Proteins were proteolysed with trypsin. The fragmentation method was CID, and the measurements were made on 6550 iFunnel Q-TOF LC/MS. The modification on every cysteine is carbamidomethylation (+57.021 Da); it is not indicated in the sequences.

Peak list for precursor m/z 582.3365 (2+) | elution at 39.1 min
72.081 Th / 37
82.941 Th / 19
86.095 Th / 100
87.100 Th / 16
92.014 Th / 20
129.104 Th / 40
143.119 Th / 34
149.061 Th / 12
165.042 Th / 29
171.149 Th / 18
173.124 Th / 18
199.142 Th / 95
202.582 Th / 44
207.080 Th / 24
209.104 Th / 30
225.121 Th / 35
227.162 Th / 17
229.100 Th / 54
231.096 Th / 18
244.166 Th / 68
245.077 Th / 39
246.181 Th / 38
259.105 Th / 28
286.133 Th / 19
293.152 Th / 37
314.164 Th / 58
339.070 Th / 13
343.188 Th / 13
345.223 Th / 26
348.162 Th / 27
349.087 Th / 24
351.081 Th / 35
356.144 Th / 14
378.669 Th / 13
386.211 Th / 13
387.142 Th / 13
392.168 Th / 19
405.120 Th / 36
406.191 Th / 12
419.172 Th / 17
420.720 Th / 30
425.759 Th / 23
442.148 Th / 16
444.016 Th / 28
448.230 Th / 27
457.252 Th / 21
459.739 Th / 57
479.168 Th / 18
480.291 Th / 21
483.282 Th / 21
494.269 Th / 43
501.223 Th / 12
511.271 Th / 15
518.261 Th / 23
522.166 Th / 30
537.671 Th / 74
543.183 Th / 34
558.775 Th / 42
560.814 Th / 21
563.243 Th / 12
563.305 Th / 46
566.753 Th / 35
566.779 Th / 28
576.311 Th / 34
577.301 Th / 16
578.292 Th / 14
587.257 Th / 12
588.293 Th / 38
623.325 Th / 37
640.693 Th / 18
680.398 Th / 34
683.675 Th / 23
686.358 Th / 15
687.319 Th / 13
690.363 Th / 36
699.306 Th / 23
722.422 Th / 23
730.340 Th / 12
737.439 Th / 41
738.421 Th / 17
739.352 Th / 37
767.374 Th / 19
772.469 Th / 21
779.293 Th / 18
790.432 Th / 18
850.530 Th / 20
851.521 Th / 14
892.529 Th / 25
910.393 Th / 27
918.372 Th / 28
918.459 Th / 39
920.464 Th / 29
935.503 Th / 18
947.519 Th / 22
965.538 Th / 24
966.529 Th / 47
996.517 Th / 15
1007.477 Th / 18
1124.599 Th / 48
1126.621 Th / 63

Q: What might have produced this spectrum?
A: VVDLGVTHVPK 0.90

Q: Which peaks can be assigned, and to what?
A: 244.166 (y2), 480.291 (y4), 680.398 (y6), 737.439 (y7), 850.530 (y8), 425.759 (y8²⁺), 965.538 (y9), 483.282 (y9²⁺), 199.142 (b2), 947.519 (y9-H2O), 171.149 (a2), 72.081 (V immonium), 86.095 (L/I immonium), 87.100 (L/I immonium isotope)

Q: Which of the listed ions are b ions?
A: b2.

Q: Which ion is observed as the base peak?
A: For m/z 86.095, the assignment is L/I immonium: the immonium ion of leucine or isoleucine.